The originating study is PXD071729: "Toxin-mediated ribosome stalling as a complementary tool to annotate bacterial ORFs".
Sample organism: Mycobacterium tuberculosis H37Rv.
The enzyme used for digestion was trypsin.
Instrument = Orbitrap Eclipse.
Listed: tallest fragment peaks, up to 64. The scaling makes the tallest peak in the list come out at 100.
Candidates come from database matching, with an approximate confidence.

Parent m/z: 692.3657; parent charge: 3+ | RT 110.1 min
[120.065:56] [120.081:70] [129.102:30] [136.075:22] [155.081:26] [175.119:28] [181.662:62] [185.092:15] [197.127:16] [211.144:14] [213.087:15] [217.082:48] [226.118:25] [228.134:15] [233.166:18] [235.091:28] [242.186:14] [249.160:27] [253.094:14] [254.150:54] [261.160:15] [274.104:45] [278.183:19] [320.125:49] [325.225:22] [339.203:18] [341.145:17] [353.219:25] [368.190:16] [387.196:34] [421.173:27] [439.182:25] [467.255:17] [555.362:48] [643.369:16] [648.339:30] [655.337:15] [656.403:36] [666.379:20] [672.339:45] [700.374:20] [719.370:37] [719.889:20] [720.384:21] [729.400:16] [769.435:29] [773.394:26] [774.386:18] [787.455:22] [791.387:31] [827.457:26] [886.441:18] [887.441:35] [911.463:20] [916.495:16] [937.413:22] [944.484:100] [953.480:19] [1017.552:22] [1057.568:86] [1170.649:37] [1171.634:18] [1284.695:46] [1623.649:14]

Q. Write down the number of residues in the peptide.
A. 20 residues long.

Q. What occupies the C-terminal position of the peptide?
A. Residue: threonine (T).

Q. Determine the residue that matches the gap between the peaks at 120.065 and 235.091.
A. The spacing of 115.026 matches aspartate (D), whose residue mass is 115.027.

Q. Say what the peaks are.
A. 120.065 y1 | 235.091 y2 | 439.182 y4 | 791.387 y8 | 242.186 b2 | 719.370 b6 | 944.484 b9 | 1057.568 b10 | 1170.649 b11 | 1284.695 b12 | 719.889 b14(2+) | 217.082 y2-H2O | 274.104 y3-H2O | 421.173 y4-H2O | 353.219 b3-NH3 | 155.081 internal-PG | 185.092 internal-DP-CO | 213.087 internal-DP | 226.118 internal-PAG | 228.134 internal-LN | 254.150 internal-PGV | 320.125 internal-FGD | 339.203 internal-PAGI | 341.145 internal-DPAG | 368.190 internal-NPGV | 120.081 F immonium | 720.384 b14(2+) isotope

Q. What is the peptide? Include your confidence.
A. IKQSFDPAGILNPGVVFGDT
Conf.: 99%

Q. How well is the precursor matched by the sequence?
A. The computed m/z is 692.3651; the error is therefore +0.8 ppm.